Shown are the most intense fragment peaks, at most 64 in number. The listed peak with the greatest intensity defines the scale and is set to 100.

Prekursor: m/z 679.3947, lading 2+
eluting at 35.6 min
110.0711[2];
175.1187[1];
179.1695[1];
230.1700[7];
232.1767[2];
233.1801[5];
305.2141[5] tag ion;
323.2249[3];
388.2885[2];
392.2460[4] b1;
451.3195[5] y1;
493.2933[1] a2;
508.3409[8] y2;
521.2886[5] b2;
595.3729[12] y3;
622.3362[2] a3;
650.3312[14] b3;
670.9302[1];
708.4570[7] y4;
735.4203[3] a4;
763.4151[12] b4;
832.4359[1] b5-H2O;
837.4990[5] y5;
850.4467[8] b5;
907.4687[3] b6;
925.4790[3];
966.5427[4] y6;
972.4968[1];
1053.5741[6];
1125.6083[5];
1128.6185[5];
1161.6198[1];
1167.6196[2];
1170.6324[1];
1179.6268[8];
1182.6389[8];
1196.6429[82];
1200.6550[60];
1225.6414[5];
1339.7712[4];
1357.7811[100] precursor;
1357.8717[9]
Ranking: {"(+304.21)-SEELSGK(+304.21)": "99%"}
Modified residues: a TMTpro tag on the N-terminus and a TMTpro tag on K7
Chemical formula: C46[13C]14H102N10[15N]4O20
Calculated mass: 1356.7746 Da
Precursor mass error: +0.2 ppm
Bonds covered: 6 of 6
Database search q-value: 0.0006
Protein match: Liprin-alpha-4 (Ppfia4, Q91Z80)
Location: 131-137
Protein's organism: Rattus norvegicus
Precursor neutral mass: 1356.775 Da
Stretches of unproven order: none

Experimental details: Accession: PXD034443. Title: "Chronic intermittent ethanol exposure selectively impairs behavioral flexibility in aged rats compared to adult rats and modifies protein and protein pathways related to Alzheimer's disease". Sample: Rattus norvegicus. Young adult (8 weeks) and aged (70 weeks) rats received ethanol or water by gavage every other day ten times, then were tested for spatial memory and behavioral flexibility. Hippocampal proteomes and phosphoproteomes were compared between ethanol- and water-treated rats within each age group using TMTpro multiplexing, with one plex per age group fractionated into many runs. Digestion was done with trypsin. Analysis was carried out on Q Exactive HF.